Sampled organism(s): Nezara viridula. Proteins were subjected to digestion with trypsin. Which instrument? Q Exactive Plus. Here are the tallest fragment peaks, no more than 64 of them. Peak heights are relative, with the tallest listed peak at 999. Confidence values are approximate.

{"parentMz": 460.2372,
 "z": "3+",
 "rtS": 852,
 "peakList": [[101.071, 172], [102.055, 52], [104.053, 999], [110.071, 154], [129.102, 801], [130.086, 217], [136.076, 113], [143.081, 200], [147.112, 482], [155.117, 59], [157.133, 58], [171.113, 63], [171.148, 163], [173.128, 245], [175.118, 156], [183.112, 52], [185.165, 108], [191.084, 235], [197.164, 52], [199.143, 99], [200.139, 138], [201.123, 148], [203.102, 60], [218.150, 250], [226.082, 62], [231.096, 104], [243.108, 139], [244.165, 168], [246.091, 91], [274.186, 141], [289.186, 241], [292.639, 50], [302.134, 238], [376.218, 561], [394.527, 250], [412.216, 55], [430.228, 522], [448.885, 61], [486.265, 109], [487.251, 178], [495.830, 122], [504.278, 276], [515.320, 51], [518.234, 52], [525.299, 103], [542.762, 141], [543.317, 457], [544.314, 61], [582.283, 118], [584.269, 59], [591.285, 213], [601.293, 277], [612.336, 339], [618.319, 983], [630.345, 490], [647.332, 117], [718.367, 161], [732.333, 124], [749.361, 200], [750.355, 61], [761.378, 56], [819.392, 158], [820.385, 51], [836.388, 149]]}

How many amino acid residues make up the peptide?
Residues: 13.

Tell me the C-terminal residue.
Lysine [K].

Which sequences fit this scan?
  KTEALSMNQSAAK: confident, 99%

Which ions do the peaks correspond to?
{"147.112": "y1", "218.150": "y2", "289.186": "y3", "376.218": "y4", "504.278": "y5", "618.319": "y6", "749.361": "y7", "836.388": "y8", "430.228": "b4", "543.317": "b5", "630.345": "b6", "761.378": "b7", "129.102": "y1-H2O", "130.086": "y1-NH3", "200.139": "y2-H2O", "201.123": "y2-NH3", "486.265": "y5-H2O", "487.251": "y5-NH3", "601.293": "y6-NH3", "732.333": "y7-NH3", "412.216": "b4-H2O", "525.299": "b5-H2O", "612.336": "b6-H2O", "515.320": "a5", "143.081": "int AA", "203.102": "int TE-CO", "231.096": "int TE", "243.108": "int NQ", "246.091": "int MN", "302.134": "int TEA", "101.071": "Imm-Q", "102.055": "Imm-E", "104.053": "Imm-M"}

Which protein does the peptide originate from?
T-complex protein 1 subunit zeta (NEZAVI_LOCUS1937, A0A9P0E316), residues 16 to 28.